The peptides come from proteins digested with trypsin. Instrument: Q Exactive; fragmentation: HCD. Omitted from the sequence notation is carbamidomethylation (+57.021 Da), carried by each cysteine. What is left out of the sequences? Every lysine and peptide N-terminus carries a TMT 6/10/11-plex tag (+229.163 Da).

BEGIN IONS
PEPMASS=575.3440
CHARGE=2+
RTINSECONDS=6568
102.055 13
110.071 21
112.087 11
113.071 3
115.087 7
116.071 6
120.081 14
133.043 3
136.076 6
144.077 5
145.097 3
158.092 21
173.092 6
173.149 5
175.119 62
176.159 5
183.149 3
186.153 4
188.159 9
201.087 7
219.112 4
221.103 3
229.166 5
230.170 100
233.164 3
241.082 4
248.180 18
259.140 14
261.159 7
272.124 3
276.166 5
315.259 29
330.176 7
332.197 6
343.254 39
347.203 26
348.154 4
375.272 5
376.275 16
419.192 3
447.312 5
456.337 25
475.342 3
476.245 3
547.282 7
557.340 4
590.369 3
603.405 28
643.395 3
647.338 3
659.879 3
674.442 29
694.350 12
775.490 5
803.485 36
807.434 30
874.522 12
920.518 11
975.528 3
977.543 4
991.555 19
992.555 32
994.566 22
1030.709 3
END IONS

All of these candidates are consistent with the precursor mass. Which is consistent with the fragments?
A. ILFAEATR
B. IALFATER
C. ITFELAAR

ILFAEATR, candidate A.

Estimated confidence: 0.99
Explained peaks: 102.055 E immonium, 112.087 R-NH3 immonium, 120.081 F immonium, 145.097 int. AT-CO, 158.092 y1-NH3, 173.092 int. AT, 175.119 y1, 201.087 int. AE, 219.112 int. FA, 230.170 intact tag, 233.164 int. LF-CO, 259.140 y2-NH3, 261.159 int. LF, 272.124 int. AEA, 276.166 y2, 315.259 a1, 330.176 y3-NH3, 332.197 int. LFA, 343.254 b1, 347.203 y3, 348.154 int. FAE, 419.192 int. FAEA, 456.337 b2, 476.245 y4, 547.282 y5, 603.405 b3, 674.442 b4, 694.350 y6, 775.490 a5, 803.485 b5, 807.434 y7, 874.522 b6